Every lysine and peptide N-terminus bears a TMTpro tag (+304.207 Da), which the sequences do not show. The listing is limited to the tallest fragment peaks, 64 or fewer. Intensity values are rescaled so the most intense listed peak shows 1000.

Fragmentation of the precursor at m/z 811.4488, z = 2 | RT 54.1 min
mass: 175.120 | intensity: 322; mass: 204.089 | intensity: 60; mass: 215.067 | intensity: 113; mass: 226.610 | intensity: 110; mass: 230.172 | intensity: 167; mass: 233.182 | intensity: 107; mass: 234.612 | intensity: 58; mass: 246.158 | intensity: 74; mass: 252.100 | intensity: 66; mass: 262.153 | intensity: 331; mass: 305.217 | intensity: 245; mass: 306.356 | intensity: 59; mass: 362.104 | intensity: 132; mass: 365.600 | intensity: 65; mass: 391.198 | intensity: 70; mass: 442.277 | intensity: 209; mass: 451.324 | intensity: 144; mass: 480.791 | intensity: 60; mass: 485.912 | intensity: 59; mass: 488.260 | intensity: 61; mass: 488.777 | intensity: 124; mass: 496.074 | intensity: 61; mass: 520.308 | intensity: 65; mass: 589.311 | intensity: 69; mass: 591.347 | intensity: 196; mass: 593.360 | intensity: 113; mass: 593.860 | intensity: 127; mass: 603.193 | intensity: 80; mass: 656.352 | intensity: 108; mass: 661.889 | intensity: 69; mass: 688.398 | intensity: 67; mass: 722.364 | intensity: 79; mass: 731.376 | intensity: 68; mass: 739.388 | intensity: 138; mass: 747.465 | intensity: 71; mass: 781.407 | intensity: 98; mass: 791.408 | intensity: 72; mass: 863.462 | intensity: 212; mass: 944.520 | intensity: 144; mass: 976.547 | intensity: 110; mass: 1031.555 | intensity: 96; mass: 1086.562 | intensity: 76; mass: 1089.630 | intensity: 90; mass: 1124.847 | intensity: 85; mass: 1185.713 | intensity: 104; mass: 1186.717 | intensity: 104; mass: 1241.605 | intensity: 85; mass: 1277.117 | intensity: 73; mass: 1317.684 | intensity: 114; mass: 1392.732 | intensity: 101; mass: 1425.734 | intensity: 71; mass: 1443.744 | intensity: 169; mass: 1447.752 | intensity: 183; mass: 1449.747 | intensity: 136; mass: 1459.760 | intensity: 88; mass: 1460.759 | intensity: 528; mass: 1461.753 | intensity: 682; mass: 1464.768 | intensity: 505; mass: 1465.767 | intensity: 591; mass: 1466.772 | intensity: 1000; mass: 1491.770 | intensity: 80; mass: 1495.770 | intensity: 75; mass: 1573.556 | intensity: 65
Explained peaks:
- 262.15: y2
- 175.12: y1
- 305.22: whole tag
- 863.46: b6
- 591.35: b3
- 944.52: y9
- 976.55: b7
- 1031.56: y10
- 1089.63: b8
- 391.20: y3
- 520.31: b2
Matches: {"SQASGQLLAAESR": 0.99}
PTMs: only the fixed ones
Calculated monoisotopic mass: 1620.8756 Da
Mass error: +4.6 ppm
Share of listed intensity explained: 19%
Bond coverage: 9 of 12
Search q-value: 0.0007
From protein: Hamartin (Tsc1, Q9EP53)
Organism: Mus musculus
Measured neutral mass: 1620.883 Da

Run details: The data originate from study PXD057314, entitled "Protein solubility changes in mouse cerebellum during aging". The biological source of the sample is Mus musculus. Digestion of the proteins employed trypsin. MS instrument: Orbitrap Exploris 480 | fragmentation: HCD.